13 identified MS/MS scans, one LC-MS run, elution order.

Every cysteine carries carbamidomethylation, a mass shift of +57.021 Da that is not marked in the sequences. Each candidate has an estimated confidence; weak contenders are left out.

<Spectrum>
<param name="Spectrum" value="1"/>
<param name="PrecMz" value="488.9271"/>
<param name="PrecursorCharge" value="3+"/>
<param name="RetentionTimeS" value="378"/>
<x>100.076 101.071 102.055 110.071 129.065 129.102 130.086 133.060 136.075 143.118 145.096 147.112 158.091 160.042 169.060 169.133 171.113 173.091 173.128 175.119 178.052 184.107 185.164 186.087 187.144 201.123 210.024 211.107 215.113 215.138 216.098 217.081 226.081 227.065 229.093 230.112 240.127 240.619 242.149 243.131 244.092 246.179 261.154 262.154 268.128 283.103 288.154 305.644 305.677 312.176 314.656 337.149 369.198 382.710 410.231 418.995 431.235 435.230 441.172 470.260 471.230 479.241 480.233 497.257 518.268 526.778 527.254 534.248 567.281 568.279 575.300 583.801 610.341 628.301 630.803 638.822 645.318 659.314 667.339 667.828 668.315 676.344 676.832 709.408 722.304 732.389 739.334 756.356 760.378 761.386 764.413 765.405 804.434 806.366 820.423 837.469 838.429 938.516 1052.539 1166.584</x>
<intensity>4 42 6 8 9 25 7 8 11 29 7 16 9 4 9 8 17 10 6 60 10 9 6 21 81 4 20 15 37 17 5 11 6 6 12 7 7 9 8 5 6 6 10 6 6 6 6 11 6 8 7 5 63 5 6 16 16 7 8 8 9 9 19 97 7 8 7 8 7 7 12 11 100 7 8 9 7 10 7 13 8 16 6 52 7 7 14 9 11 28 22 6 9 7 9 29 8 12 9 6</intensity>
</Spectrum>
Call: LGQNNTQVLQGHR
Probability: 99%
Alternatives: nothing close
What each peak is: y5+ 610.341 | y4+ 497.257 | y3+ 369.198 | y1+ 175.119 | y6+ 709.408 | Imm-Q 101.071 | y7+ 837.469 | a2+ 143.118 | int. GQ 186.087 | y4-NH3+ 480.233 | b2+ 171.113 | y12++ 676.344 | b7-NH3+ 739.334 | y12-NH3++ 667.828 | y8+ 938.516 | y10-NH3++ 575.300 | int. NN 229.093 | y10++ 583.801 | y11-H2O++ 638.822 | y1-NH3+ 158.091 | y9+ 1052.539 | b7+ 756.356 | y4-NH3++ 240.619 | Imm-H 110.071 | y2+ 312.176 | y9++ 526.778 | int. LQ 242.149 | b6+ 628.301 | y12-H2O++ 667.339 | int. TQ 230.112 | b5+ 527.254 | y9-NH3++ 518.268 | y5++ 305.677 | y10+ 1166.584 | int. NT 216.098

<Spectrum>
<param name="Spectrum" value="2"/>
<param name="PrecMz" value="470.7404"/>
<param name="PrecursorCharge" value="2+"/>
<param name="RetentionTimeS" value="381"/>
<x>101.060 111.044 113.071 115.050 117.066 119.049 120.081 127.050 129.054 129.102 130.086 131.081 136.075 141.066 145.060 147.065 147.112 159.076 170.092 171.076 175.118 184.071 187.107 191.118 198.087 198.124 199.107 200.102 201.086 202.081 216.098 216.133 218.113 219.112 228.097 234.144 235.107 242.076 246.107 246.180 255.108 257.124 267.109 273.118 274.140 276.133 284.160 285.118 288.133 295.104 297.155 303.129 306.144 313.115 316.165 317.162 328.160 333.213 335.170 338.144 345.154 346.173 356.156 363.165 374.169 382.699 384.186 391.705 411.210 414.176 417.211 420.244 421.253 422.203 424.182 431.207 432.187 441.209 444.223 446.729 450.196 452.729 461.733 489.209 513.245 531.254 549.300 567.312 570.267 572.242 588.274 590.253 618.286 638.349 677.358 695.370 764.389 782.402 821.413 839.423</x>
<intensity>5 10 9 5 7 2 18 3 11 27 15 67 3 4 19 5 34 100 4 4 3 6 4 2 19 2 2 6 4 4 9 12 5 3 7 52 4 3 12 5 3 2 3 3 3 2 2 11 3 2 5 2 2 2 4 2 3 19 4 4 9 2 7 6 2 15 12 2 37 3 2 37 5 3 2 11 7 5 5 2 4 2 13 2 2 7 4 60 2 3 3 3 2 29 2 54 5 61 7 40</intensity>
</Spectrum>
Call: TGSGAFSVSK
Probability: 99%
Alternatives: nothing close
What each peak is: b2+ 159.076 | a2+ 131.081 | y8+ 782.402 | y5+ 567.312 | y7+ 695.370 | y2+ 234.144 | y9+ 839.423 | y9-H2O++ 411.210 | y4+ 420.244 | y1+ 147.112 | y6+ 638.349 | y1-H2O+ 129.102 | int. GS 145.060 | y3+ 333.213 | int. SGA-H2O 198.087 | Imm-F 120.081 | y8-H2O++ 382.699 | y1-NH3+ 130.086 | parent-H2O++ 461.733 | y2-H2O+ 216.133 | b3+ 246.107 | b4-H2O+ 285.118 | int. SGA 216.098 | b5-H2O+ 356.156 | b3-H2O+ 228.097 | int. GS-CO 117.066 | y9-H2O+ 821.413 | int. GSG-H2O 184.071 | int. SGAF 363.165 | y8-H2O+ 764.389 | a3+ 218.113 | int. FS 235.107 | int. SV 187.107 | y5-H2O+ 549.300 | b2-H2O+ 141.066 | int. GSG 202.081 | int. GS-H2O 127.050 | int. GSGA 273.118 | int. SVS 274.140 | b7-H2O+ 590.253 | int. AFS-H2O 288.133 | int. AF 219.112 | a5+ 346.173 | y5++ 284.160 | int. AFS 306.144 | int. GAF 276.133 | b5+ 374.169 | int. AF-CO 191.118 | y7-H2O+ 677.358 | y8++ 391.705 | b4+ 303.129

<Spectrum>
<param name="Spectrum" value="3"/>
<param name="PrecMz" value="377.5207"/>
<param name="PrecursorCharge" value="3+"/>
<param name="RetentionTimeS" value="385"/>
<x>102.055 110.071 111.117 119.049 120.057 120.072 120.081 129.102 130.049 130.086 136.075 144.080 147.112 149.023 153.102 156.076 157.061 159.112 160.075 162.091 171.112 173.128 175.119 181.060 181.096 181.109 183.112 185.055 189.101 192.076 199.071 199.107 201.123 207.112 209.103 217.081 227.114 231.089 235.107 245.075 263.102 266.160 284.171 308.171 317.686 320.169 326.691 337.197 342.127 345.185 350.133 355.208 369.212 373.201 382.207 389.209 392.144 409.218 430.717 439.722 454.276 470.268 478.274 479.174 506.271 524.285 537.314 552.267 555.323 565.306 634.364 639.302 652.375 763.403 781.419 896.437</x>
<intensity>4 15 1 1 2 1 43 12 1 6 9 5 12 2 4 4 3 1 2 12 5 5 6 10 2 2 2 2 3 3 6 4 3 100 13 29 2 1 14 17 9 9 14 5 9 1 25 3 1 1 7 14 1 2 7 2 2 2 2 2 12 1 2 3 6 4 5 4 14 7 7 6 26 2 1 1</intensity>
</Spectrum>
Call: SFDEPTVAHK
Probability: 99%
Alternatives: nothing close
What each peak is: a2+ 207.112 | Imm-F 120.081 | int. DE-CO 217.081 | y6+ 652.375 | y6++ 326.691 | int. DE 245.075 | Imm-H 110.071 | y5+ 555.323 | y3+ 355.208 | b2+ 235.107 | y2+ 284.171 | int. AH 209.103 | y1-H2O+ 129.102 | y1+ 147.112 | y4+ 454.276 | y2-H2O+ 266.160 | y6-H2O++ 317.686 | int. FD 263.102 | b3+ 350.133 | y7-H2O++ 382.207 | y6-H2O+ 634.364 | y1-NH3+ 130.086 | int. PTVAH 506.271 | int. VAH 308.171 | int. TV-CO 173.128 | y5-H2O+ 537.314 | int. VA 171.112 | Imm-E 102.055 | int. PT 199.107 | int. TV 201.123 | y3-H2O+ 337.197 | b4+ 479.174 | int. PT-H2O 181.096 | int. TVAH 409.218 | int. AH-CO 181.109 | y7-H2O+ 763.403 | y8-H2O++ 439.722 | int. FDE 392.144 | int. TV-H2O 183.112 | int. PTVA 369.212 | y8+ 896.437 | y7+ 781.419 | int. DEP 342.127

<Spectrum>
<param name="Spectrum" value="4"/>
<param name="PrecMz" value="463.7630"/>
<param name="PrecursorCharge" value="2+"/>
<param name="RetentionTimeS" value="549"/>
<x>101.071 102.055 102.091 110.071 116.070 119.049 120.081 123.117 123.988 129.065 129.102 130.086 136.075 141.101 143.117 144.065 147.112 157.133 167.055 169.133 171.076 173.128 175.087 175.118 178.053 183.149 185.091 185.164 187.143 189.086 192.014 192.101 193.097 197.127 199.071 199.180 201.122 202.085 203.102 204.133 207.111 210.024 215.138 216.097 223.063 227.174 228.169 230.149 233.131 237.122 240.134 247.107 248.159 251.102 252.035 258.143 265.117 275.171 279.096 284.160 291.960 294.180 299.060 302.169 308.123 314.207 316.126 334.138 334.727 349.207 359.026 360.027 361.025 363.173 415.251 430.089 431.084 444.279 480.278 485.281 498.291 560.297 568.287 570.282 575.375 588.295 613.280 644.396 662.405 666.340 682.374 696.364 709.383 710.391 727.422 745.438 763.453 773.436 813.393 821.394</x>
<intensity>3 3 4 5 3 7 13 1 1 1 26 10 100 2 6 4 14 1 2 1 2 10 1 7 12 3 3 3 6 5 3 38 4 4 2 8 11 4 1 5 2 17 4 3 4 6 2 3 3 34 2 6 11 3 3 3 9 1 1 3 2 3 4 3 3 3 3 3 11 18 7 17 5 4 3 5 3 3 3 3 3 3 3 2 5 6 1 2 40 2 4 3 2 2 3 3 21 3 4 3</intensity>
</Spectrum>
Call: YTSILTTK
Probability: 99%
Alternatives: nothing close
What each peak is: Imm-Y 136.075 | y6+ 662.405 | a2+ 237.122 | y1-H2O+ 129.102 | y7+ 763.453 | y3+ 349.207 | y1+ 147.112 | y2+ 248.159 | int. SI 201.122 | int. SI-CO 173.128 | y1-NH3+ 130.086 | b2+ 265.117 | int. IL-CO 199.180 | int. LT-CO 187.143 | b2-H2O+ 247.107 | int. IL 227.174 | int. TS 189.086 | y5+ 575.375 | int. LT 215.138 | int. LT-H2O 197.127 | int. TSIL 415.251 | y2-H2O+ 230.149 | int. SIL 314.207 | b3-H2O+ 334.138 | int. TT-H2O 185.091 | int. TSI-H2O 284.160 | int. TSI 302.169 | y4-H2O+ 444.279 | y7-H2O+ 745.438 | y6-H2O+ 644.396 | int. TS-H2O 171.076 | int. TT 203.102

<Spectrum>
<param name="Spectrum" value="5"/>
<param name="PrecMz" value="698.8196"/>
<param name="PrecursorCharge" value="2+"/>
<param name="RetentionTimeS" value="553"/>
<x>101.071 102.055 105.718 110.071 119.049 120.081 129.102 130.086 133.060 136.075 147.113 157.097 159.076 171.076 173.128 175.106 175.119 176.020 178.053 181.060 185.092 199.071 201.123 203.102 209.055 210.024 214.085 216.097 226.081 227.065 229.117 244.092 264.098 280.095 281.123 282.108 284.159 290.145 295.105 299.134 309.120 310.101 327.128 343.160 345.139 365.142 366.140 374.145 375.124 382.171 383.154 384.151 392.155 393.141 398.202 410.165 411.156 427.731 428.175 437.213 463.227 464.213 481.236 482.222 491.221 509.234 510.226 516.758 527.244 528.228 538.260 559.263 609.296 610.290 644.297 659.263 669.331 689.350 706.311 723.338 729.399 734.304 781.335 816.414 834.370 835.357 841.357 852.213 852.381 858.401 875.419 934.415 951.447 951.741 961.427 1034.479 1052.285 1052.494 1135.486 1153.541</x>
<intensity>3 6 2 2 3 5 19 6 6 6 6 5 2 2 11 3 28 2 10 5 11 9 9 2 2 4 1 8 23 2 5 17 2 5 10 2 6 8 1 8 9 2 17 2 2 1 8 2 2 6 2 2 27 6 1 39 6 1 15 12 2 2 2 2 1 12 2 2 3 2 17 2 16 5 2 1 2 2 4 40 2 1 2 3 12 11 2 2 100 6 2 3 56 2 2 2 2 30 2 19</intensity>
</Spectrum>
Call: ENTTVENATFDR
Probability: 99%
Alternatives: nothing close
What each peak is: y7+ 852.381 | y8+ 951.447 | y6+ 723.338 | y9+ 1052.494 | y1+ 175.119 | b2-H2O+ 226.081 | y10+ 1153.541 | b3-H2O+ 327.128 | y4+ 538.260 | b2+ 244.092 | y5+ 609.296 | b4-H2O+ 428.175 | y7-H2O+ 834.370 | y3+ 437.213 | int. TT-H2O 185.092 | y7-NH3+ 835.357 | int. TV-CO 173.128 | int. TV 201.123 | a2+ 216.097 | y2+ 290.145 | a1+ 102.055 | int. VE 229.117 | Imm-F 120.081 | y6-NH3+ 706.311 | y8-NH3+ 934.415 | int. TT-CO 175.106 | b5-H2O+ 527.244 | y9-H2O+ 1034.479 | b2-NH3+ 227.065 | int. TT 203.102 | b3+ 345.139 | int. VEN 343.160 | b5-NH3+ 528.228 | b8-H2O+ 841.357

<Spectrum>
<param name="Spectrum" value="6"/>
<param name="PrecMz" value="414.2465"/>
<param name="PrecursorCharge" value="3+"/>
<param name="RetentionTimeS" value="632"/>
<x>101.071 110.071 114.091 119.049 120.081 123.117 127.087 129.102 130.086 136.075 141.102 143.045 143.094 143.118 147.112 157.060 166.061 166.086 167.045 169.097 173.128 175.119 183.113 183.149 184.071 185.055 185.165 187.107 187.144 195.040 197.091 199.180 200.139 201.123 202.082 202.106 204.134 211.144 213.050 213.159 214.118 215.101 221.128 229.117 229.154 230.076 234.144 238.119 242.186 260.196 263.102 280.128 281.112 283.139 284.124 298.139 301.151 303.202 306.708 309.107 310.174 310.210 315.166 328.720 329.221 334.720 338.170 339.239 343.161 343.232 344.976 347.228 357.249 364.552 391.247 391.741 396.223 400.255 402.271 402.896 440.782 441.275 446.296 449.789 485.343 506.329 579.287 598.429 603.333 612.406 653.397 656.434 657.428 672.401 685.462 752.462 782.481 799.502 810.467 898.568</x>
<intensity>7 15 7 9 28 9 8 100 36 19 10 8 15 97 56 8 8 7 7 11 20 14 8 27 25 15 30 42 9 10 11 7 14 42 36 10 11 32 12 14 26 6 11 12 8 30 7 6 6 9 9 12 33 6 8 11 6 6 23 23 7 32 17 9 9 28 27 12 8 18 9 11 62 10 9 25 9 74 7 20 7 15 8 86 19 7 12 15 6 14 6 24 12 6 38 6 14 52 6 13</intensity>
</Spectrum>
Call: NDIVNSLKPIK
Probability: 99%
Alternatives: nothing close
What each peak is: y1-H2O+ 129.102 | y8++ 449.789 | y7++ 400.255 | y3+ 357.249 | y1+ 147.112 | y7+ 799.502 | y6+ 685.462 | y1-NH3+ 130.086 | a2+ 202.082 | b2+ 230.076 | y6-NH3++ 334.720 | y7-NH3++ 391.741 | y4+ 485.343 | y6++ 343.232 | a3+ 315.166 | y8-NH3++ 441.275 | y5+ 598.429 | y7-NH3+ 782.481 | y8+ 898.568 | b2-NH3+ 213.050 | y3-H2O+ 339.239 | y7-H2O++ 391.247 | y2+ 260.196 | b3+ 343.161 | y8-H2O++ 440.782 | y9++ 506.329 | int. VNS 301.151 | y2-H2O+ 242.186 | int. VNS-H2O 283.139

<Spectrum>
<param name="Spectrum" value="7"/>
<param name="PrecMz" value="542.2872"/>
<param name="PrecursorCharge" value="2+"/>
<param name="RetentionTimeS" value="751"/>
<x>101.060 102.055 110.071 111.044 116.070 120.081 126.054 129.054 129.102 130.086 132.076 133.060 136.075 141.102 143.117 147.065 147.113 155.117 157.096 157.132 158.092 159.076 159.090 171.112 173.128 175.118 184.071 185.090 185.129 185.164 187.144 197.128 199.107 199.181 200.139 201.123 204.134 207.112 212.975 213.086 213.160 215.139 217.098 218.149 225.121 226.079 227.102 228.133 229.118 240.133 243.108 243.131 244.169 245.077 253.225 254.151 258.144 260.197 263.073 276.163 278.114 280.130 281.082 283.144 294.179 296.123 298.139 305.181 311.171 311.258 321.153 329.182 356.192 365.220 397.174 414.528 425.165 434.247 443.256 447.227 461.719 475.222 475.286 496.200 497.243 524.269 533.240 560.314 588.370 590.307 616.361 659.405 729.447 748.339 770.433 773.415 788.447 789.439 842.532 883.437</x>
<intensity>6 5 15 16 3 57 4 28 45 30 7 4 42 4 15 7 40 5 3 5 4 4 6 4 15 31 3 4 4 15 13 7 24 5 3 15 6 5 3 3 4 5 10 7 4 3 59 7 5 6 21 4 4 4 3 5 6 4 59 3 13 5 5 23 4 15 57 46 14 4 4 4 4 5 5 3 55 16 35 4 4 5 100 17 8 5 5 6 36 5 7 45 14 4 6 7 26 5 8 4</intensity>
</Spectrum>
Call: [Gln->pyro-Glu]-QSPEAIGISAK
Probability: 99%
Alternatives: nothing close
What each peak is: y5+ 475.286 | int. PEA 298.139 | b4+ 425.165 | y3+ 305.181 | y1-H2O+ 129.102 | y7+ 659.405 | y1+ 147.113 | y6+ 588.370 | y9++ 443.256 | y1-NH3+ 130.086 | y8+ 788.447 | b5+ 496.200 | y9-H2O++ 434.247 | b3+ 296.123 | y2-NH3+ 201.123 | b3-H2O+ 278.114 | y2+ 218.149 | int. GIS 258.144 | int. GIS-H2O 240.133 | y8-H2O+ 770.433 | Imm-E 102.055 | int. PEA-H2O 280.130 | int. GISA 329.182 | y2-H2O+ 200.139

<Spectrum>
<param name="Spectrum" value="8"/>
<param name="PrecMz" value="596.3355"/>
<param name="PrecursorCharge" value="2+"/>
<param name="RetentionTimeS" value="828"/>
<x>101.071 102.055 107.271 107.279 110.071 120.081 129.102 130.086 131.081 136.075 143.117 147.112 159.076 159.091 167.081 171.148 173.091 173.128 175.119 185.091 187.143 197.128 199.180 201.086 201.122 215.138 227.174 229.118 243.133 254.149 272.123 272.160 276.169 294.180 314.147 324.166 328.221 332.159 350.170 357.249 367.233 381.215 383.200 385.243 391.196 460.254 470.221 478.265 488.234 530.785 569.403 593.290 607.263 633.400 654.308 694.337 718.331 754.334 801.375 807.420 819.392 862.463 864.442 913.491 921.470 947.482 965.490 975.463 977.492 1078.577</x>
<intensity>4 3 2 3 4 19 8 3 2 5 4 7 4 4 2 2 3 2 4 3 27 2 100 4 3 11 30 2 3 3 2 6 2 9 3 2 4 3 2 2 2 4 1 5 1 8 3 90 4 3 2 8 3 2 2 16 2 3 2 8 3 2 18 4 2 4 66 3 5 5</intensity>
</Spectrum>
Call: IITGLTDPSFK
Probability: 99%
Alternatives: nothing close
What each peak is: a2+ 199.180 | y4+ 478.265 | y9+ 965.490 | b2+ 227.174 | int. IT-CO 187.143 | Imm-F 120.081 | y8+ 864.442 | y6+ 694.337 | int. IT 215.138 | y2+ 294.180 | y5+ 593.290 | y1-H2O+ 129.102 | y4-H2O+ 460.254 | y7+ 807.420 | y1+ 147.112 | int. ITG 272.160 | y10+ 1078.577 | b4+ 385.243 | b3+ 328.221 | int. TG 159.076 | y9-H2O+ 947.482 | y3+ 381.215 | y1-NH3+ 130.086 | int. PSF-H2O 314.147 | int. PSF 332.159 | int. PS 185.091 | int. ITG-H2O 254.149 | y10-H2O++ 530.785 | b4-H2O+ 367.233 | y2-H2O+ 276.169 | a4+ 357.249 | int. TG-CO 131.081 | int. IT-H2O 197.128 | int. PS-H2O 167.081

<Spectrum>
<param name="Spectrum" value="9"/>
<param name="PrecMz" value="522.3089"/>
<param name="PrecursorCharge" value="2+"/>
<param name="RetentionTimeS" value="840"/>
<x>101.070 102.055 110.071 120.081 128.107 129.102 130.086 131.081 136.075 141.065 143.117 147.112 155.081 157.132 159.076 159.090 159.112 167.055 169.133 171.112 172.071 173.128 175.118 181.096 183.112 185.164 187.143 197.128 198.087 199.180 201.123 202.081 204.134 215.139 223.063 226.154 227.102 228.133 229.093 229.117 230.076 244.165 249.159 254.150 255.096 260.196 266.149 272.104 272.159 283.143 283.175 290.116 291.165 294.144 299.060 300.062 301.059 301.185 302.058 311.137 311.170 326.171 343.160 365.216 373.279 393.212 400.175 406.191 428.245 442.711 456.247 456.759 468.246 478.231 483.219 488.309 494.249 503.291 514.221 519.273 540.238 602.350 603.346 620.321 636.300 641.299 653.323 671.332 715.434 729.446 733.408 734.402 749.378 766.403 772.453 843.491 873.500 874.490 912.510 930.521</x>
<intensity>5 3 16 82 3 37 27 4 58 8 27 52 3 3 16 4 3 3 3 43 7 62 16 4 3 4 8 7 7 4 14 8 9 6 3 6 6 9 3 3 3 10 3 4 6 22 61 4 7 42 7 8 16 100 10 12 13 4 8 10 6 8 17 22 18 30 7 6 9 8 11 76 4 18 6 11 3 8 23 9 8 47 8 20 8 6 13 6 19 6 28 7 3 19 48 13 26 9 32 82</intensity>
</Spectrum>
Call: IGTGINDLLK
Probability: 99%
Alternatives: nothing close
What each peak is: y9+ 930.521 | y9-H2O++ 456.759 | y1+ 147.112 | y7+ 772.453 | y5+ 602.350 | b2+ 171.112 | y1-H2O+ 129.102 | y9-H2O+ 912.510 | y1-NH3+ 130.086 | a2+ 143.117 | y8+ 873.500 | y2+ 260.196 | y6+ 715.434 | b8-H2O+ 766.403 | y3+ 373.279 | int. IND 343.160 | b7-H2O+ 653.323 | y4+ 488.309 | int. INDL 456.247 | a3+ 244.165 | y8-H2O++ 428.245 | b3+ 272.159 | b7+ 671.332 | b4-H2O+ 311.170 | b3-H2O+ 254.150

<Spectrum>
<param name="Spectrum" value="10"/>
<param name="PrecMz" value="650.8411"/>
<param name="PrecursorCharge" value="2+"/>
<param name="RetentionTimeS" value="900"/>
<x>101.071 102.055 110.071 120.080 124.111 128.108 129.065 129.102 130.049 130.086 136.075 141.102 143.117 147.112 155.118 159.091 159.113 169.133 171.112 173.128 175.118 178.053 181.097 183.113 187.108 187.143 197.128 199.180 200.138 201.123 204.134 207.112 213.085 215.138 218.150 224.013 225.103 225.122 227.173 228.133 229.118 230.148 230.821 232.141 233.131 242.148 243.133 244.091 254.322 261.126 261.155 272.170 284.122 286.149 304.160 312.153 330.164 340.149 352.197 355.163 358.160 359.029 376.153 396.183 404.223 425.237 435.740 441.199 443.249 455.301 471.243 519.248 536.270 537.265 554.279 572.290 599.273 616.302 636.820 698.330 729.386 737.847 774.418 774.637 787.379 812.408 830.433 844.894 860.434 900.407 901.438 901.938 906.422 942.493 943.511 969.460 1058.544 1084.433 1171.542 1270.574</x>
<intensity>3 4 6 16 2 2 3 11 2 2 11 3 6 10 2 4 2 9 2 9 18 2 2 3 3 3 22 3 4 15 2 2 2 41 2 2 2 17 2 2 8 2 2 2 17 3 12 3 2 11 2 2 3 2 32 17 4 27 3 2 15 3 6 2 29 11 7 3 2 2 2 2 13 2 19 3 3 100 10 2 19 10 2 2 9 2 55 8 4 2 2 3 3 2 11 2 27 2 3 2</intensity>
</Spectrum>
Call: EIDITIPDATGR
Probability: 99%
Alternatives: nothing close
What each peak is: y6+ 616.302 | y8+ 830.433 | a2+ 215.138 | y4+ 404.223 | b3-H2O+ 340.149 | y10+ 1058.544 | y7+ 729.386 | b5-H2O+ 554.279 | y1+ 175.118 | b2-H2O+ 225.122 | b3+ 358.160 | int. ID-CO 201.123 | b2+ 243.133 | y9+ 943.511 | int. ID 229.118 | a3+ 330.164 | a1+ 102.055 | y6-NH3+ 599.273 | int. PDA 284.122 | b5+ 572.290 | y5+ 519.248 | y2+ 232.141 | a4+ 443.249 | int. PD 213.085 | b4+ 471.243

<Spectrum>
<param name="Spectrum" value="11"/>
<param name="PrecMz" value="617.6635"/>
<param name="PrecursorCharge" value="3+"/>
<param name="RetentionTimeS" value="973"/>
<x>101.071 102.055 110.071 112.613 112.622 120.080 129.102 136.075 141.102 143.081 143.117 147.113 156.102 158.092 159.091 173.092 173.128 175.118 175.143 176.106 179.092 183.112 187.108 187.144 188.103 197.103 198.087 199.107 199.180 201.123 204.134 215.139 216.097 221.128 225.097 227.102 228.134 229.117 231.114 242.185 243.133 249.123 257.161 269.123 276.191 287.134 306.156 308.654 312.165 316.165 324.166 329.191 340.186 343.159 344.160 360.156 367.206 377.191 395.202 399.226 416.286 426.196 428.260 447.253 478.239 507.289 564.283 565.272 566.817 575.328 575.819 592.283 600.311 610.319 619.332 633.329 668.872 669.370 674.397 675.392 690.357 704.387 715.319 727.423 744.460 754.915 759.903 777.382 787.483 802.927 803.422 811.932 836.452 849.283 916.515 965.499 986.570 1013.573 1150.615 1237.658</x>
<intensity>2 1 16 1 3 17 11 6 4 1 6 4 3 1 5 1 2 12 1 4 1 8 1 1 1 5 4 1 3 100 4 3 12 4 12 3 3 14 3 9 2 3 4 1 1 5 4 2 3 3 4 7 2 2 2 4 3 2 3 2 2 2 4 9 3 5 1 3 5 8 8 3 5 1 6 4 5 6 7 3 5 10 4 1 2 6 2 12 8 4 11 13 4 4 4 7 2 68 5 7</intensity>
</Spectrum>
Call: DLNTAVSHPEIVFVGPR
Probability: 99%
Alternatives: nothing close
What each peak is: a2+ 201.123 | y9+ 1013.573 | Imm-F 120.080 | Imm-H 110.071 | b2+ 229.117 | y15++ 811.932 | y1+ 175.118 | int. NT 216.097 | int. SH 225.097 | y15-NH3++ 803.422 | y13++ 704.387 | y5+ 575.328 | y10++ 575.819 | y7+ 787.483 | y6+ 674.397 | y3+ 329.191 | y11+ 1237.658 | y14++ 754.915 | y11++ 619.332 | y12++ isotope 669.370 | y10+ 1150.615 | int. SH-CO 197.103 | y9++ 507.289 | int. NTA 287.134 | y12++ 668.872 | y10-H2O++ 566.817 | int. VSH 324.166 | int. NT-H2O 198.087 | y15-H2O++ 802.927 | y8+ 916.515 | int. VSH-H2O 306.156 | y4+ 428.260 | y3-NH3+ 312.165 | int. AVSH 395.202 | int. LN 228.134 | int. PE 227.102 | int. EI-CO 215.139 | int. PEI 340.186 | int. EI 243.133 | b3+ 343.159 | b4-H2O+ 426.196 | int. NTA-H2O 269.123 | int. PE-CO 199.107 | int. TA 173.092 | Imm-E 102.055 | int. VS 187.108 | y1-NH3+ 158.092 | int. NT-CO 188.103

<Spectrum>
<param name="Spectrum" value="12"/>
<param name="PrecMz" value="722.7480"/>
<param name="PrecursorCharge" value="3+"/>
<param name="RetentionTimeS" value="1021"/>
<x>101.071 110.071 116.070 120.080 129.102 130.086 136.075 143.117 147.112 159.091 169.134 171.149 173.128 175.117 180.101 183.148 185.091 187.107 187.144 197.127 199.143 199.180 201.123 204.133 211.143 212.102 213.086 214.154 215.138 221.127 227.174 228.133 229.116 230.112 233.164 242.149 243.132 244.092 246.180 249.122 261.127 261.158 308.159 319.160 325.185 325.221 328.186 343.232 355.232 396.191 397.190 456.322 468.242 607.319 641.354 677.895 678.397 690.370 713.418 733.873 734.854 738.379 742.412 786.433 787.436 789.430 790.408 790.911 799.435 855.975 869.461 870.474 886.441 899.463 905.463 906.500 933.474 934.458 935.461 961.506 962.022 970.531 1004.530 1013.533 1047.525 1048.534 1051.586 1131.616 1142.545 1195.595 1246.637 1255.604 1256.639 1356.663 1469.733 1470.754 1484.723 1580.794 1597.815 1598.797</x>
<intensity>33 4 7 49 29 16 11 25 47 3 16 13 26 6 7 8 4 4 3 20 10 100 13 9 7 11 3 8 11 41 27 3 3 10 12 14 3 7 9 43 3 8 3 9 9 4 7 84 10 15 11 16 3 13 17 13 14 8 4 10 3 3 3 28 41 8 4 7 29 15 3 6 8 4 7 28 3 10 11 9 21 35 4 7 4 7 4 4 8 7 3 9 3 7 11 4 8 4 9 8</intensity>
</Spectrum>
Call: IIQTLNEFRPLQGAEIPVK
Probability: 99%
Alternatives: nothing close
What each peak is: a2+ 199.180 | y3+ 343.232 | Imm-F 120.080 | y1+ 147.112 | y17++ 970.531 | Imm-Q 101.071 | y1-H2O+ 129.102 | y14++ 799.435 | y16++ 906.500 | b2+ 227.174 | y17-NH3++ 962.022 | y1-NH3+ 130.086 | y4+ 456.322 | y12++ isotope 678.397 | y12++ 677.895 | b3+ 355.232 | y2+ 246.180 | y3-H2O+ 325.221 | y7+ 713.418 | y13++ 742.412

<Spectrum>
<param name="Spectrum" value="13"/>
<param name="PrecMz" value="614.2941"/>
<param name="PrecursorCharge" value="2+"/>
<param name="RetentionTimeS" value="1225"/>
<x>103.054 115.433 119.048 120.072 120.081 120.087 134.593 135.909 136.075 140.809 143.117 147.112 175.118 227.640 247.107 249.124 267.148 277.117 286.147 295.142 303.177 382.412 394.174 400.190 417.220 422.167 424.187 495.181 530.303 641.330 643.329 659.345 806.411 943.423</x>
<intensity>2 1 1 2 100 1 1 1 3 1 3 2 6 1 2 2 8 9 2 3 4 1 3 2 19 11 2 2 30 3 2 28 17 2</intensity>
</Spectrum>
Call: [Gln->pyro-Glu]-QYFFELNQR
Probability: 99%
Alternatives: nothing close
What each peak is: Imm-F 120.081 | y4+ 530.303 | y5+ 659.345 | y3+ 417.220 | y6+ 806.411 | b3+ 422.167 | int. FE 277.117 | int. FF-CO 267.148 | y1+ 175.118 | y2+ 303.177 | Imm-Y 136.075 | y5-H2O+ 641.330 | int. FF 295.142 | a3+ 394.174 | y2-NH3+ 286.147 | a2+ 247.107 | int. FE-CO 249.124 | int. FFE 424.187 | y3-NH3+ 400.190

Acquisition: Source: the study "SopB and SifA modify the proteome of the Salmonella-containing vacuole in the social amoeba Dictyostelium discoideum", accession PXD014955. Species in the dataset: Dictyostelium discoideum and Salmonella enterica subsp. enterica serovar Typhimurium str. 14028S. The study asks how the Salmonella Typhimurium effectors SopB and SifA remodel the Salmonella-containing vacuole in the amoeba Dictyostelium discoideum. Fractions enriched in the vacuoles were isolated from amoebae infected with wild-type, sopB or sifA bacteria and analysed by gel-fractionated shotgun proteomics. Sample details: fraction: gel slice 3. The digestion used trypsin. The peptide ions were fragmented by HCD; the mass spectrometer was Q Exactive.